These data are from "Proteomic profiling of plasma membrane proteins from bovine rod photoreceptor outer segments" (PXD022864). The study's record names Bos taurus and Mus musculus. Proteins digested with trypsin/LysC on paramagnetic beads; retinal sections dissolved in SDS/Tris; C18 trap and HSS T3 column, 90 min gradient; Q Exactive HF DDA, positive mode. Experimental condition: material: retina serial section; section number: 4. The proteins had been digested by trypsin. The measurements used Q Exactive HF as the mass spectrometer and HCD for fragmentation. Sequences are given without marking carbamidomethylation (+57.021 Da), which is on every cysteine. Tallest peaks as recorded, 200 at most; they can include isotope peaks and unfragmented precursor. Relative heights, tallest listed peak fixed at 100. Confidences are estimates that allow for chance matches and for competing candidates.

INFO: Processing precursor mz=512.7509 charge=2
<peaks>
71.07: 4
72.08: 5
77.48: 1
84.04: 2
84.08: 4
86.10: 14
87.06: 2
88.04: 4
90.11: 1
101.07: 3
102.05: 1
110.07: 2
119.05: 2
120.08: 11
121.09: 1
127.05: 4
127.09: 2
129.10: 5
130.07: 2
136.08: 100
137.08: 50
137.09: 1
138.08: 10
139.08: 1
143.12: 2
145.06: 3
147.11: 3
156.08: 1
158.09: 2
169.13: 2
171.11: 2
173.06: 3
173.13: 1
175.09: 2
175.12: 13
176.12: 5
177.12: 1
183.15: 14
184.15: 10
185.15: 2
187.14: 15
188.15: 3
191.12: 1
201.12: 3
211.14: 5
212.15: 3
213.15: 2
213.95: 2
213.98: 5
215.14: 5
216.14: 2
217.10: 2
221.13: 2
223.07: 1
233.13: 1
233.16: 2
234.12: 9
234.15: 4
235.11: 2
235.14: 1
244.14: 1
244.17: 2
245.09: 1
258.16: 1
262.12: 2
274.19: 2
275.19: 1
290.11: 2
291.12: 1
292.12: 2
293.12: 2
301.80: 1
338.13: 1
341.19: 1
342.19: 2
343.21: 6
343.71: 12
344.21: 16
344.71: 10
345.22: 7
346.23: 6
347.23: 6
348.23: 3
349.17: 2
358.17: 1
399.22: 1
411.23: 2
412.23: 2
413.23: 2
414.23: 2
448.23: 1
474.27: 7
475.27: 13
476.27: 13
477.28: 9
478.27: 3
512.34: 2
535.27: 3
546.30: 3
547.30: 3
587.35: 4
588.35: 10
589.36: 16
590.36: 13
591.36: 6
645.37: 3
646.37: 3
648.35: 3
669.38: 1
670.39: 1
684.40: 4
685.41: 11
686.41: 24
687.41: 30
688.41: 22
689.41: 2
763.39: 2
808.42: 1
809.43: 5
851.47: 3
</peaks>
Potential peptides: {"NFDISVDSK": 0.90}
PTMs: none
Formula: C44H69N11O17
Backbone bonds with an ion: 6 of 8
Taxon: Mus musculus
Order not shown by the fragments: N1-F2, S5-V6
Ions assigned: immonium V 72.08, immonium K-NH3 84.08, immonium L/I 86.10, a1 87.06, immonium D 88.04, immonium F 120.08, immonium F isotope 121.09, y1-H2O 129.10, y1 147.11, a2 234.12, y2 234.15, b2-NH3 245.09, b2 262.12, y3 349.17, y5 535.27, y6 648.35, y7 763.39